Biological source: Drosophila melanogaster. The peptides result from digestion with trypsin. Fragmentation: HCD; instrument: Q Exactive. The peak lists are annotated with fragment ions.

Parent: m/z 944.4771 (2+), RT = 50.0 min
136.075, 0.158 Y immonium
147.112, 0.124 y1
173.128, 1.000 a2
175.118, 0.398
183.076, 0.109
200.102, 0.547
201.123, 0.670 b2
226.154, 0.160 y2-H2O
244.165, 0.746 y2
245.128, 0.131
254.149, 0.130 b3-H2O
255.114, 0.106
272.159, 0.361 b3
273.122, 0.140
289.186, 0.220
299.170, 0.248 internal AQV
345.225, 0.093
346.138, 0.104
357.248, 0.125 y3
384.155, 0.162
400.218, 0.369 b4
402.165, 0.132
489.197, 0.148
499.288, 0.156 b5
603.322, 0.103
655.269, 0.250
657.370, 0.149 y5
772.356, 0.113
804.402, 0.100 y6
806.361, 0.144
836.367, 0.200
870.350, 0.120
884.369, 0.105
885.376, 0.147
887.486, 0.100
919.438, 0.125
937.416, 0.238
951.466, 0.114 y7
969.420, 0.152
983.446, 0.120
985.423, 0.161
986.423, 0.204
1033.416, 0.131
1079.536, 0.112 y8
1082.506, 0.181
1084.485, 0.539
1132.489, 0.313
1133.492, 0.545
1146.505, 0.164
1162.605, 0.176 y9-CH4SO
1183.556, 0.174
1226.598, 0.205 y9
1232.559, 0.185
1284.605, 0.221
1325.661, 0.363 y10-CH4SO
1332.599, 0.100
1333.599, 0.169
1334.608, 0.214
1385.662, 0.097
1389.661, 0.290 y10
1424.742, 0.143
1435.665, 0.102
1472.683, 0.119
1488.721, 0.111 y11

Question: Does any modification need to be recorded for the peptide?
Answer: Yes: oxidation on M10.

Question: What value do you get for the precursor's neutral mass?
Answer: From (m/z − 1.00728) × 2 we get 1886.940 Da.

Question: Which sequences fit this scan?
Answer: SIAQVYFQFM[Oxidation]HYLPK
Assignment confidence: confident
Runners-up: n/a

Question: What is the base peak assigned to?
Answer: What appears at m/z 173.128 is a2, namely the first 2 residues (SI), charge 1+, minus CO.

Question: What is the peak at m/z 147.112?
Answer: The annotation at m/z 147.112 is y1, which stands for the last residue (K), charge 1+.

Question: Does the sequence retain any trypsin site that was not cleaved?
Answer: The peptide contains none.